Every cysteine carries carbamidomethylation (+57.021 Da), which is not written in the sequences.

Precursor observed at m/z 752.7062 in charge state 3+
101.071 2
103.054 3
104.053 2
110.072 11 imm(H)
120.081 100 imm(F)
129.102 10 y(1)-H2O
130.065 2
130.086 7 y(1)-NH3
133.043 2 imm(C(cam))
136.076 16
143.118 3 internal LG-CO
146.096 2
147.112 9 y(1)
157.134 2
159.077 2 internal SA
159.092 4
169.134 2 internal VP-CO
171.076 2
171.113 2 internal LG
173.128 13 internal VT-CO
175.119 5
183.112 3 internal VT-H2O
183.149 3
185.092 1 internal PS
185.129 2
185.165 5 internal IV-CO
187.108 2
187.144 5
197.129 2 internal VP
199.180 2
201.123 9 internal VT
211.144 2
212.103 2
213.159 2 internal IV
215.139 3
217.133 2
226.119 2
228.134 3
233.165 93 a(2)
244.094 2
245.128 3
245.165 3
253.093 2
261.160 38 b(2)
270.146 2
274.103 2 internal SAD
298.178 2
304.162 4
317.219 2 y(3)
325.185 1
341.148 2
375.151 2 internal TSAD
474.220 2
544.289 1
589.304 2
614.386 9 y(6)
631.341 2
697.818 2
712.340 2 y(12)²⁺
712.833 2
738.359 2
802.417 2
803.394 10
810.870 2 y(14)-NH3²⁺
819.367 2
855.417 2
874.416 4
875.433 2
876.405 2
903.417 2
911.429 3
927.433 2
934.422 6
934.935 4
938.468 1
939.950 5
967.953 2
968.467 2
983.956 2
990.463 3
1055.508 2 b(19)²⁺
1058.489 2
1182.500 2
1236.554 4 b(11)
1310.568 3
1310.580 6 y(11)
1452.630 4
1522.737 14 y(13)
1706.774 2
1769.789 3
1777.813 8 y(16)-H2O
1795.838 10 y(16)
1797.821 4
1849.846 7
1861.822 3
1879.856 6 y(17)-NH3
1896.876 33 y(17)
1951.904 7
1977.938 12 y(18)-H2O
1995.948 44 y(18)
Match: FIVTSADVIHDFCVPSLGLK plus a calcium ion in place of two protons (+37.947 Da), site not determined - fairly high, 90%

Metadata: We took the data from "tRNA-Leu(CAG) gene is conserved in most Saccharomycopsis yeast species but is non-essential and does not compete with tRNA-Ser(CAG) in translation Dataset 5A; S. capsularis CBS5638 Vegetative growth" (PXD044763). Origin (species): Saccharomycopsis capsularis. Sample conditions: strain: CBS5638; material: cells; time: 3 days (vegetative growth); medium: YPD agar. Digestion enzyme: trypsin. Analysis was carried out on Q Exactive. Charge deconvolution was applied to those fragments whose charge was readable.